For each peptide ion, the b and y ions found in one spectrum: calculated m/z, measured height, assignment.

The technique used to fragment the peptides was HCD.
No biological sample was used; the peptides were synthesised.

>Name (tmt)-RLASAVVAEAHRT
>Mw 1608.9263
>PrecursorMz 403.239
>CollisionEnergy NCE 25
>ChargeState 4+
|| Ion m/z || Rel. Int. || assignment ||
|| 414.269 || 100 || b(6)^2+ ||
|| 463.803 || 81 || b(7)^2+ ||
|| 499.321 || 55 || b(8)^2+ ||
|| 484.263 || 35 || y(4) ||
|| 563.843 || 35 || b(9)^2+ ||
|| 413.226 || 27 || y(3) ||
|| 242.635 || 23 || y(4)^2+ ||
|| 364.734 || 20 || b(5)^2+ ||
|| 613.305 || 20 || y(5) ||
|| 684.342 || 15 || y(6) ||
|| 207.116 || 12 || y(3)^2+ ||
|| 342.675 || 10 || y(6)^2+ ||
|| 276.167 || 6 || y(2) ||
|| 307.156 || 4 || y(5)^2+ ||
|| 599.361 || 4 || b(10)^2+ ||
|| 827.530 || 4 || b(6) ||
|| 392.209 || 2 || y(7)^2+ ||
|| 728.462 || 2 || b(5) ||
|| 783.411 || 1 || y(7) ||
|| 926.598 || 1 || b(7) ||

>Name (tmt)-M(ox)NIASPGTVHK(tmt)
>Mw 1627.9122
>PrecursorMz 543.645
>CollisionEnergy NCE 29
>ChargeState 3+
|| Ion m/z || Rel. Int. || assignment ||
|| 513.335 || 100 || y(2) ||
|| 257.171 || 75 || y(2)^2+ ||
|| 434.266 || 62 || y(6)^2+ ||
|| 762.402 || 61 || b(5) ||
|| 376.276 || 58 || y(1) ||
|| 675.370 || 26 || b(4) ||
|| 306.705 || 21 || y(3)^2+ ||
|| 612.403 || 19 || y(3) ||
|| 867.525 || 17 || y(6) ||
|| 1017.524 || 16 || b(8) ||
|| 477.782 || 15 || y(7)^2+ ||
|| 604.333 || 15 || b(3) ||
|| 770.472 || 14 || y(5) ||
|| 1116.592 || 12 || b(9) ||
|| 357.229 || 9 || y(4)^2+ ||
|| 954.557 || 9 || y(7) ||
|| 491.249 || 7 || b(2) ||
|| 713.451 || 7 || y(4) ||
|| 916.476 || 7 || b(7) ||
|| 627.329 || 5 || b(10)^2+ ||
|| 385.740 || 4 || y(5)^2+ ||
|| 377.206 || 3 || b(1) ||
|| 1025.594 || 2 || y(8) ||
|| 569.843 || 1 || y(9)^2+ ||
|| 626.864 || 1 || y(10)^2+ ||

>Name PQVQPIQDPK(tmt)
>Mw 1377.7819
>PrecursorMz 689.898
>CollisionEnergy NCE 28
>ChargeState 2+
|| Ion m/z || Rel. Int. || assignment ||
|| 473.328 || 100 || y(2) ||
|| 926.551 || 70 || y(6) ||
|| 226.119 || 49 || b(2) ||
|| 453.246 || 47 || b(4) ||
|| 325.187 || 35 || b(3) ||
|| 716.414 || 17 || y(4) ||
|| 463.779 || 15 || y(6)^2+ ||
|| 588.355 || 15 || y(3) ||
|| 376.276 || 12 || y(1) ||
|| 906.468 || 10 || b(8) ||
|| 1054.609 || 8 || y(7) ||
|| 527.808 || 7 || y(7)^2+ ||
|| 663.382 || 4 || b(6) ||
|| 829.498 || 4 || y(5) ||
|| 1153.678 || 4 || y(8) ||
|| 550.298 || 3 || b(5) ||

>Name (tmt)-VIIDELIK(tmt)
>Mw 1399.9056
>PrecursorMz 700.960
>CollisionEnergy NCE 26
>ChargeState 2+
|| Ion m/z || Rel. Int. || assignment ||
|| 670.434 || 100 || b(4) ||
|| 731.486 || 96 || y(4) ||
|| 329.239 || 87 || b(1) ||
|| 1072.682 || 81 || y(7) ||
|| 376.276 || 72 || y(1) ||
|| 442.323 || 58 || b(2) ||
|| 1025.644 || 52 || b(7) ||
|| 959.597 || 51 || y(6) ||
|| 846.513 || 50 || y(5) ||
|| 555.407 || 43 || b(3) ||
|| 799.476 || 35 || b(5) ||
|| 912.560 || 33 || b(6) ||
|| 602.444 || 32 || y(3) ||
|| 489.360 || 30 || y(2) ||

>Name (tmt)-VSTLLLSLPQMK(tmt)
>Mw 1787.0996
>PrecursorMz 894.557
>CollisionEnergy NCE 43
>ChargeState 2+
|| Ion m/z || Rel. Int. || assignment ||
|| 732.428 || 100 || y(4) ||
|| 630.402 || 67 || b(4) ||
|| 743.486 || 59 || b(5) ||
|| 517.318 || 55 || b(3) ||
|| 329.239 || 38 || b(1) ||
|| 376.276 || 36 || y(1) ||
|| 507.316 || 33 || y(2) ||
|| 416.271 || 26 || b(2) ||
|| 856.570 || 26 || b(6) ||
|| 943.603 || 20 || b(7) ||
|| 932.544 || 13 || y(6) ||
|| 845.512 || 10 || y(5) ||
|| 635.375 || 8 || y(3) ||
|| 1045.628 || 6 || y(7) ||
|| 1158.712 || 3 || y(8) ||
|| 1056.687 || 2 || b(8) ||
|| 1459.876 || 1 || y(11) ||

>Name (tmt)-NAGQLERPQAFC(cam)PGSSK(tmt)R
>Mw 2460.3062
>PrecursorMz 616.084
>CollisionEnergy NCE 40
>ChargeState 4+
|| Ion m/z || Rel. Int. || assignment ||
|| 175.119 || 100 || y(1) ||
|| 600.330 || 81 || b(4) ||
|| 732.385 || 81 || y(11)^2+ ||
|| 647.857 || 50 || b(10)^2+ ||
|| 612.338 || 38 || b(9)^2+ ||
|| 721.391 || 38 || b(11)^2+ ||
|| 860.515 || 38 || y(6) ||
|| 472.272 || 31 || b(3) ||
|| 499.783 || 31 || b(7)^2+ ||
|| 713.414 || 31 || b(5) ||
|| 344.213 || 25 || b(1) ||
|| 415.250 || 25 || b(2) ||
|| 430.761 || 25 || y(6)^2+ ||
|| 619.829 || 25 || y(9)^2+ ||
|| 763.072 || 25 || b(17)^3+ ||
|| 801.406 || 25 || b(12)^2+ ||
|| 842.457 || 25 || b(6) ||
|| 584.311 || 19 || y(8)^2+ ||
|| 683.859 || 19 || y(10)^2+ ||
|| 1020.546 || 19 || y(7) ||
|| 1059.557 || 19 || y(17)^2+ ||
|| 510.777 || 12 || y(7)^2+ ||
|| 706.707 || 12 || y(17)^3+ ||
|| 540.626 || 6 || y(12)^3+ ||
|| 683.028 || 6 || y(16)^3+ ||
|| 965.476 || 6 || b(16)^2+ ||
|| 1024.039 || 6 || y(16)^2+ ||
|| 1167.614 || 6 || y(8) ||
|| 1238.651 || 6 || y(9) ||